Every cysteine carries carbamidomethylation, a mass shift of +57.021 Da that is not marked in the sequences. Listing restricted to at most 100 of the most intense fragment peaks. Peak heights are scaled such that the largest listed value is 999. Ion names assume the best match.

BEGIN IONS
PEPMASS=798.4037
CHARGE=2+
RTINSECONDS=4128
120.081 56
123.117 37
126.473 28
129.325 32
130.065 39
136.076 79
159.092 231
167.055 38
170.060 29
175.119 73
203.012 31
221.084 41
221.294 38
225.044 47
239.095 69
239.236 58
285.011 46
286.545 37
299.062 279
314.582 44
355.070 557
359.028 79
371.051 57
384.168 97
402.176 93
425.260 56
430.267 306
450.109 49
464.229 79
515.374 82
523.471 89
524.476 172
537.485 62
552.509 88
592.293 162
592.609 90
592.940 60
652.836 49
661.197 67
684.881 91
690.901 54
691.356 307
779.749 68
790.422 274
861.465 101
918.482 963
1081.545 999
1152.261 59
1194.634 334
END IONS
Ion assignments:
* 175.119 = y1
* 464.229 = y4
* 592.293 = y5
* 691.356 = y6
* 790.422 = y7
* 861.465 = y8
* 918.482 = y9
* 1081.545 = y10
* 1194.634 = y11
* 402.176 = b3
* 652.836 = y12-H2O²⁺
* 384.168 = b3-H2O
* 136.076 = imm. Y
* 159.092 = imm. W
Likeliest peptide: WSQLYGAVVQAMSR (confidence 99%)
Calculated monoisotopic mass: 1594.7926 Da
Bond coverage: 9 of 13
Source protein: Neuroglobin (NGB, Q9NPG2)
Position in protein: 133-146
Precursor neutral mass: 1594.793 Da
Residues the ladder does not order: W1-Q3, A11-S13

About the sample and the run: The sample originates from Homo sapiens. Fragmentation = HCD.